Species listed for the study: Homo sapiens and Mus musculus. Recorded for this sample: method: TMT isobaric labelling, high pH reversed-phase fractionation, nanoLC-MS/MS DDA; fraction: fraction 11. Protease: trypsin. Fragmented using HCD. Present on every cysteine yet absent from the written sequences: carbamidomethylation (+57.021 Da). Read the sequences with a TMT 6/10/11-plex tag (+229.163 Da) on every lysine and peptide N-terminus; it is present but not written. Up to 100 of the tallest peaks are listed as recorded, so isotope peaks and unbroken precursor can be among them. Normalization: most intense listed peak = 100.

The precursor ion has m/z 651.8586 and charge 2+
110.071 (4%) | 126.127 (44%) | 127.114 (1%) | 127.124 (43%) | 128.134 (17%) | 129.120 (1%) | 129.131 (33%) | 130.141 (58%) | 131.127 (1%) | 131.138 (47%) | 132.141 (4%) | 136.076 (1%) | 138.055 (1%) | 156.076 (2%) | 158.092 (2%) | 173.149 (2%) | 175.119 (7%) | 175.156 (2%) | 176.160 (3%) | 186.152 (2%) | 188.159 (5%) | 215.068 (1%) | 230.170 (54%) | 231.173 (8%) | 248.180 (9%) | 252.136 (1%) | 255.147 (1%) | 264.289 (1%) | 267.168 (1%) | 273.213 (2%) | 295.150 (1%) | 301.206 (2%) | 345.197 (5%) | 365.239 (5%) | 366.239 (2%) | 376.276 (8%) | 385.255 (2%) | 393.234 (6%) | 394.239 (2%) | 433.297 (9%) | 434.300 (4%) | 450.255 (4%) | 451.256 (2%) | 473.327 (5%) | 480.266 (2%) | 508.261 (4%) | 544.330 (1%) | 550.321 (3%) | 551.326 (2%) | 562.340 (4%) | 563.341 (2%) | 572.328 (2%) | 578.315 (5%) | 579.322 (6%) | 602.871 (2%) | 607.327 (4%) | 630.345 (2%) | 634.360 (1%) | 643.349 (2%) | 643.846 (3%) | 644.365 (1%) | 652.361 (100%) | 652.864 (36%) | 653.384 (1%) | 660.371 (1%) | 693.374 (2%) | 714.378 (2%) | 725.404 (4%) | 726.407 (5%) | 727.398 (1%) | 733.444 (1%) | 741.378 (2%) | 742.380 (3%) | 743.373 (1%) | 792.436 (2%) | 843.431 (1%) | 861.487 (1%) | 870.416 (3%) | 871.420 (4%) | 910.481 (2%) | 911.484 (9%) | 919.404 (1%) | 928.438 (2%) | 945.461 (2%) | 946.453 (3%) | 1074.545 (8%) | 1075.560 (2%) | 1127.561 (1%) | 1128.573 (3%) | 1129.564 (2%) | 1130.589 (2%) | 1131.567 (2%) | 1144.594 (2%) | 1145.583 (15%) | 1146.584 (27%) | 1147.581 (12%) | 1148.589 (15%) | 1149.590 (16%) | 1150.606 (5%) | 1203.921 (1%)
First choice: YGQYEGK 0.99
Modified residues: only the fixed ones
Molecular formula: C54[13C]8H93N11[15N]2O17
Theoretical neutral mass: 1301.7021 Da
Precursor error: +0.4 ppm
Bond coverage: 6 of 6
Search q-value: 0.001
Measured neutral mass: 1301.703 Da
Ion assignments: 376.276 -> y1 +K | 433.297 -> y2 +G | 562.340 -> y3 +E | 725.404 -> y4 +Y | 910.481 -> y6 +GQ | 393.234 -> b1 +Y | 450.255 -> b2 +G | 578.315 -> b3 +Q | 741.378 -> b4 +Y | 870.416 -> b5 +E | 544.330 -> y3-18 | 365.239 -> a1 | 550.321 -> a3 | 643.349 -> precursor-17^2+ | 136.076 -> imm Y | 230.170 -> intact tag | 126.127 -> reporter ion | 127.124 -> reporter ion | 128.134 -> reporter ion | 129.131 -> reporter ion | 130.141 -> reporter ion | 131.138 -> reporter ion | 132.141 -> reporter ion M+1 | 231.173 -> intact tag M+1 | 366.239 -> a1 M+1 | 394.239 -> b1 M+1 | 434.300 -> y2 M+1 | 451.256 -> b2 M+1 | 563.341 -> y3 M+1